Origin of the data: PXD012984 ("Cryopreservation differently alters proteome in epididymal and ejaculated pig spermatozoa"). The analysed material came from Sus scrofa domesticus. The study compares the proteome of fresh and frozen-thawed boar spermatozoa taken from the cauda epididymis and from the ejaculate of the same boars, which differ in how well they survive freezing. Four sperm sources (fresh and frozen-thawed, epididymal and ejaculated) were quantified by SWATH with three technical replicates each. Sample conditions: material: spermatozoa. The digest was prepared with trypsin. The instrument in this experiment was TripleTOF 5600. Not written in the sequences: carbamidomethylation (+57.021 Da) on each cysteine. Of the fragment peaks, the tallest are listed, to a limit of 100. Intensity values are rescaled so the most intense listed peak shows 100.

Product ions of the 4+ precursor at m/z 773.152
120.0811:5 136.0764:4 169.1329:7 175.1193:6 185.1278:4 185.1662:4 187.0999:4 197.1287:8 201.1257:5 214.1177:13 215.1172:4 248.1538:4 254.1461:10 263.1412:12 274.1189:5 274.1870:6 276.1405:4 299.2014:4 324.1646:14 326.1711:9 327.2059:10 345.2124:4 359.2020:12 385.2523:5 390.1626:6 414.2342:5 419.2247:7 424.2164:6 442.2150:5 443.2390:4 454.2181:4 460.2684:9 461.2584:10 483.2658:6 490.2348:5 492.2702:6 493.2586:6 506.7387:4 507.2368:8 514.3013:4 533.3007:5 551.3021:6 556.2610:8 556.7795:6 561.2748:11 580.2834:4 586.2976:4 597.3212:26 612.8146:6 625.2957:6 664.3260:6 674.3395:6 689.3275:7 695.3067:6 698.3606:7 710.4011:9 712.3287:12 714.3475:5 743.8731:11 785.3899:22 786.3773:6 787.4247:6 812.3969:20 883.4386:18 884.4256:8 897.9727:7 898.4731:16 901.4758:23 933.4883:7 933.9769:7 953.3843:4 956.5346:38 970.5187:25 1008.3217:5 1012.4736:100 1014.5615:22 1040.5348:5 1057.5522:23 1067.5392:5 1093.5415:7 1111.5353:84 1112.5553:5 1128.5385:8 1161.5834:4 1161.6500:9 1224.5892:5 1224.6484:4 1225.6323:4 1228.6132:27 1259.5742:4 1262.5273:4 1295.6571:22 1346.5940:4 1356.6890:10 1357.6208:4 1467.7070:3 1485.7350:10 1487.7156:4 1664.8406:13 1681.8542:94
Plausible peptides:
1. SVHPYEVAEVIALPVEQGNSPYLHWVR (0.99)
Formula: C143H213N37O40; Monoisotopic mass: 3088.5771 Da; Matched intensity: 56%; Bonds covered: 19 of 26; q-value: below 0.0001; Protein's organism: Sus scrofa; Neutral mass: 3088.579 Da; Order taken from the database: S1-H3, P4-V7, P14-V15, P21-Y22
Peak annotations:
y(1)	175.1193
y(2)	274.1870
y(3)	460.2684
y(4)	597.3212
y(5)	710.4011
y(7)	970.5187
y(8)	1057.5522
y(9)++	586.2976
y(10)	1228.6132
y(11)	1356.6890
y(12)	1485.7350
y(14)	1681.8542
y(15)++	897.9727
y(16)++	933.4883
b(3)	324.1646
b(7)	812.3969
b(8)	883.4386
b(8)++	442.2150
b(9)	1012.4736
b(9)++	506.7387
b(10)	1111.5353
b(11)	1224.6484
b(11)++	612.8146
b(12)	1295.6571
y(3)-NH3	443.2390
y(8)-NH3	1040.5348
y(12)-H2O	1467.7070
y(14)-NH3	1664.8406
b(6)-H2O	695.3067
b(10)-H2O	1093.5415
internal PV-CO	169.1329
internal IA	185.1278
internal PV	197.1287
internal PVE	326.1711
internal PYE	390.1626
internal PVEQGN	625.2957
Y immonium	136.0764